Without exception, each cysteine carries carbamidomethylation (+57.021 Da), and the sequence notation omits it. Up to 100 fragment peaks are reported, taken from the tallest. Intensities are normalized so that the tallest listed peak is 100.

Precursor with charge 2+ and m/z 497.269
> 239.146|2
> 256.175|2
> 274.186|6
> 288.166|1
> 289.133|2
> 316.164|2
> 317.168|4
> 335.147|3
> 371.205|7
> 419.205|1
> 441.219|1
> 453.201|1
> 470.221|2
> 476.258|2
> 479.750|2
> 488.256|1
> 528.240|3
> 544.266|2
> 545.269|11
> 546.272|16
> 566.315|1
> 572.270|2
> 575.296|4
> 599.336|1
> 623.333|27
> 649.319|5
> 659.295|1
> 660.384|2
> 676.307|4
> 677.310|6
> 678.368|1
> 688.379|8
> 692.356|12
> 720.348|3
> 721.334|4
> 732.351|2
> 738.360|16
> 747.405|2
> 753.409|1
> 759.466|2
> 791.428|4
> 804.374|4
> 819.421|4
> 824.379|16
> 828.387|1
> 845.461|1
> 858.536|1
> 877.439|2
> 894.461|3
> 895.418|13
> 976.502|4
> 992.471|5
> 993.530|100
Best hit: VRN[+0.9840]GFLMR [secure]
PTMs: deamidation on N3
Theoretical neutral mass: 992.5226 Da
Share of listed intensity explained: 56%
Protein match: Collagen alpha-3(VI) chain (COL6A3, P12111)
Taxon: Homo sapiens
Neutral mass: 992.523 Da
Annotated peaks: 566.315: y4 | 623.333: y5 | 738.360: y6 | 894.461: y7 | 256.175: b2 | 371.205: b3 | 575.296: b5 | 688.379: b6 | 819.421: b7 | 289.133: y2-NH3 | 721.334: y6-NH3 | 877.439: y7-NH3 | 239.146: b2-NH3 | 660.384: a6 | 791.428: a7 | 993.530: precursor

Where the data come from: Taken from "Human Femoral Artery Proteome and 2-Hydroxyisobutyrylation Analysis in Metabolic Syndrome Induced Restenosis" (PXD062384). The sample under study is from Homo sapiens. enzyme=trypsin. Instrument: timsTOF Pro. Fragments with a clear isotope pattern were recalculated as singly charged ions.